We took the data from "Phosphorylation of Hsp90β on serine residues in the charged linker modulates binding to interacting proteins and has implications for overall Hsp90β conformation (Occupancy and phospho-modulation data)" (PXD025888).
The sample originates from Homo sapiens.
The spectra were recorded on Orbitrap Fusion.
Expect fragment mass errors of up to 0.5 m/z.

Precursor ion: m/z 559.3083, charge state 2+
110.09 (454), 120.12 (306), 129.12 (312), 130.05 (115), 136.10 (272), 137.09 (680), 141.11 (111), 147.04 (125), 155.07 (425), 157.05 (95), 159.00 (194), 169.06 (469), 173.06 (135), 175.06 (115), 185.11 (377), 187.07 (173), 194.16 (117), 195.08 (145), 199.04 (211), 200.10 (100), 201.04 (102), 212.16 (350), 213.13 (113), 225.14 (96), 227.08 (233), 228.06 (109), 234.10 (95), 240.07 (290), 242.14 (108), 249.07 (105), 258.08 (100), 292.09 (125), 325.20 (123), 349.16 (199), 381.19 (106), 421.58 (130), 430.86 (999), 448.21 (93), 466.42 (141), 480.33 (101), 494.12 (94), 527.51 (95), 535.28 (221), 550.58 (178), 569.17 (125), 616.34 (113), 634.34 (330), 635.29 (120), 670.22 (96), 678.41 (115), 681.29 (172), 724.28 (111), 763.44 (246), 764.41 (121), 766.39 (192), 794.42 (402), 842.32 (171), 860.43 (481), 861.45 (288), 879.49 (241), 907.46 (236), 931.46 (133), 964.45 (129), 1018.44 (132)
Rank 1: VSAPEVSVGHK(+8.01)
ID confidence: 99%
PTMs: a heavy SILAC label on K11; Theoretical neutral mass: 1116.6019 Da; Mass error: +0.2 ppm; Backbone bonds with an ion: 10 of 10; Protein: Neuroblast differentiation-associated protein AHNAK (AHNAK, Q09666); Location: 331-341; Organism: Homo sapiens; Precursor neutral mass: 1116.602 Da; Order taken from the database: none
Peak assignments: y1 155.07, y2 292.09, y3 349.16, y4 448.21, y5 535.28, y6 634.34, y7 763.44, y8 860.43, y8++ 430.86, y9 931.46, y9++ 466.42, y10 1018.44, b2 187.07, b3 258.08, b7 670.22, y1-H2O 137.09, y6-H2O 616.34, b2-H2O 169.06, b3-H2O 240.07, a2 159.00, immonium H 110.09, y6 iso1 635.29, y7 iso1 764.41, y8 iso1 861.45